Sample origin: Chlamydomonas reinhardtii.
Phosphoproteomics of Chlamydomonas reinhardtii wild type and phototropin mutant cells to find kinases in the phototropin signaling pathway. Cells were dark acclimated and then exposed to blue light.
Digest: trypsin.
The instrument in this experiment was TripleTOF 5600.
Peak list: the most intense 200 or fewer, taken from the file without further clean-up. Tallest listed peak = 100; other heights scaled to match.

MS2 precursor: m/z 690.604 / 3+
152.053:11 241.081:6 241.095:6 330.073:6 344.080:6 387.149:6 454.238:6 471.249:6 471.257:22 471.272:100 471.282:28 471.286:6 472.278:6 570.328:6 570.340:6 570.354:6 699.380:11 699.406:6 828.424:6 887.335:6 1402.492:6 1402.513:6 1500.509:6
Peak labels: 471.272: y4; 570.340: y5; 699.380: y6; 828.424: y7; 387.149: b4; 454.238: y4-NH3; 1402.492: b13-H3PO4; 472.278: y4 iso1
Ranked matches:
1. GAEEEEDGS(ph)EEEEVPAQR, probable, 90%
Formula: C78H121N22O42P
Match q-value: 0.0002
Neutral mass: 2068.790 Da
Stretches of unproven order: G1-E4, E5-E11, P15-R18